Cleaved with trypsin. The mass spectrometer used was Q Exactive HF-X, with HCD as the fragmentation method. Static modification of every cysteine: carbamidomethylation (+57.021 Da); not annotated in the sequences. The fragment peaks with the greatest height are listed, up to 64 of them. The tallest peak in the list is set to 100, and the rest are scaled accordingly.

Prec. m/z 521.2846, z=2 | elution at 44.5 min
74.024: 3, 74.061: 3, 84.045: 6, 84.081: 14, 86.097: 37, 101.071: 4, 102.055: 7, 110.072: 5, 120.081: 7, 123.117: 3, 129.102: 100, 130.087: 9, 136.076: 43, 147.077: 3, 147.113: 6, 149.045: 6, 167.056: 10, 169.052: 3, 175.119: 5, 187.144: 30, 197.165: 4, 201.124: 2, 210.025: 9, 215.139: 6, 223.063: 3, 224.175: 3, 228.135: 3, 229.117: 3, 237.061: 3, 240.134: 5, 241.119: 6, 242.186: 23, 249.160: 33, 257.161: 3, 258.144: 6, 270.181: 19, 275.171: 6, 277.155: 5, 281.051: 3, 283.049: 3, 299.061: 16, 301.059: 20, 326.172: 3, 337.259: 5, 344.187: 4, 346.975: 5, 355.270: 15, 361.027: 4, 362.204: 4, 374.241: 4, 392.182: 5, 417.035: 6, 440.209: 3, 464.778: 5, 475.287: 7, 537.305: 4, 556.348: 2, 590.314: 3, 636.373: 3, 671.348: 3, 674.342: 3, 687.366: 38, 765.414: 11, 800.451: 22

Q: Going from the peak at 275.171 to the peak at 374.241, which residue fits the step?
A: The separation is 99.070, consistent with valine (V) at residue mass 99.068.

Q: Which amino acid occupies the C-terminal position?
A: K = lysine.

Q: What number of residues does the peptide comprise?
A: A total of 8 residues.

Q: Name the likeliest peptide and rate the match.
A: YIEVYVQK, probability 99%

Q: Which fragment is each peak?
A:
| m/z | ion |
|---|---|
| 84.045 | imm E-H2O |
| 84.081 | imm K-NH3 |
| 86.097 | imm L/I |
| 101.071 | imm Q |
| 102.055 | imm E |
| 129.102 | y1-H2O |
| 130.087 | y1-NH3 |
| 136.076 | imm Y |
| 147.113 | y1 |
| 249.160 | a2 |
| 257.161 | y2-H2O |
| 258.144 | y2-NH3 |
| 275.171 | y2 |
| 277.155 | b2 |
| 374.241 | y3 |
| 392.182 | internal EVY |
| 537.305 | y4 |
| 636.373 | y5 |
| 765.414 | y6 |